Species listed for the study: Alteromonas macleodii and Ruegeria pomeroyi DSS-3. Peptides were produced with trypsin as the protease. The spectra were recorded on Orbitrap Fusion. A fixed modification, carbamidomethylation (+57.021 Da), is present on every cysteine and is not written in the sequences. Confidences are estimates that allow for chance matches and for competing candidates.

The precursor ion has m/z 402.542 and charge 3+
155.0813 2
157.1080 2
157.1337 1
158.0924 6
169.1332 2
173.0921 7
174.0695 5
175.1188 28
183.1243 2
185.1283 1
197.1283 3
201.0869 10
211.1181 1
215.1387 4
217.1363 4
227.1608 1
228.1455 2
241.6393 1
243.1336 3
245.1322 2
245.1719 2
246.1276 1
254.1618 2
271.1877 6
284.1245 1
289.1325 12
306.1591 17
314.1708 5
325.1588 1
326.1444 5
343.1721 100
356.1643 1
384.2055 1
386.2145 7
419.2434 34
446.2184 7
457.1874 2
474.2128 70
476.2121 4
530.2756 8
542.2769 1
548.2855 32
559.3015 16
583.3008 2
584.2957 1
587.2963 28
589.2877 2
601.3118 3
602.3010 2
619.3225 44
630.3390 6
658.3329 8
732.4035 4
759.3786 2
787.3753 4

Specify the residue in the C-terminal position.
R (arginine).

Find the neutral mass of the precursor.
Applying (m/z − 1.00728) × 3 yields 1204.604 Da.

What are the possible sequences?
RADMLAELMR
Est. probability: 99%

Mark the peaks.
343.1721 = b3, 474.2128 = b4, 619.3225 = y5, 419.2434 = y3, 548.2855 = y4, 587.2963 = b5, 175.1188 = y1, 306.1591 = y2, 559.3015 = a5, 289.1325 = y2-NH3, 201.0869 = int(AE), 658.3329 = b6, 530.2756 = y4-H2O, 173.0921 = int(AE-CO), 446.2184 = a4, 158.0924 = y1-NH3, 630.3390 = a6, 326.1444 = b3-NH3, 314.1708 = int(LAE), 787.3753 = b7, 732.4035 = y6, 217.1363 = int(ML-CO), 215.1387 = int(EL-CO), 601.3118 = y5-H2O, 243.1336 = int(EL), 245.1322 = int(ML), 759.3786 = a7, 457.1874 = b4-NH3, 228.1455 = b2, 157.1080 = y1-H2O, 602.3010 = y5-NH3, 157.1337 = int(LA-CO), 185.1283 = int(LA), 325.1588 = b3-H2O, 211.1181 = b2-NH3